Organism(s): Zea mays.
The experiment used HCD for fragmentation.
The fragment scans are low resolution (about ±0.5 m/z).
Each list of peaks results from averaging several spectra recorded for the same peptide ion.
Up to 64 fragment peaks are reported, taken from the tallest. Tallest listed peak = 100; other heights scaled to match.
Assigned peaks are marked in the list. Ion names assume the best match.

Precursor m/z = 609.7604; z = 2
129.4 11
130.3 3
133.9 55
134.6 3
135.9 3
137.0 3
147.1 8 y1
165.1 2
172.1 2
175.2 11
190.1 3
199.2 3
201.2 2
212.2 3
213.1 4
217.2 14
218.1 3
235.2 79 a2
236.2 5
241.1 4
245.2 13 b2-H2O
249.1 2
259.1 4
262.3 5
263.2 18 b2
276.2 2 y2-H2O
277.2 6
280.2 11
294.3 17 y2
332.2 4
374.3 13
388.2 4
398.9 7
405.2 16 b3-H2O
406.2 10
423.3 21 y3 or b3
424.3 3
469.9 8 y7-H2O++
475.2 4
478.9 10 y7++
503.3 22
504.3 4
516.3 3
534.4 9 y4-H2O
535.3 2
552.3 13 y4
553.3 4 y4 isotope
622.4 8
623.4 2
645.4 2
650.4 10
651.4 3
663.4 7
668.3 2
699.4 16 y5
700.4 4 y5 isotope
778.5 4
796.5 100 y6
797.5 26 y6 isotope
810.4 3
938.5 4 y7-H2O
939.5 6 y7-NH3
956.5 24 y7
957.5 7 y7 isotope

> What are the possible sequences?
DFC(cam)PFEEFK
Conf.: almost certain, 99%

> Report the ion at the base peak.
The peak at m/z 796.5 is assigned to y6, which represents the last 6 residues (PFEEFK), charge 1+.

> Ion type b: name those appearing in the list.
b2.

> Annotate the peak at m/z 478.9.
The m/z 478.9 peak is y7++, meaning the last 7 residues (CPFEEFK), charge 2+.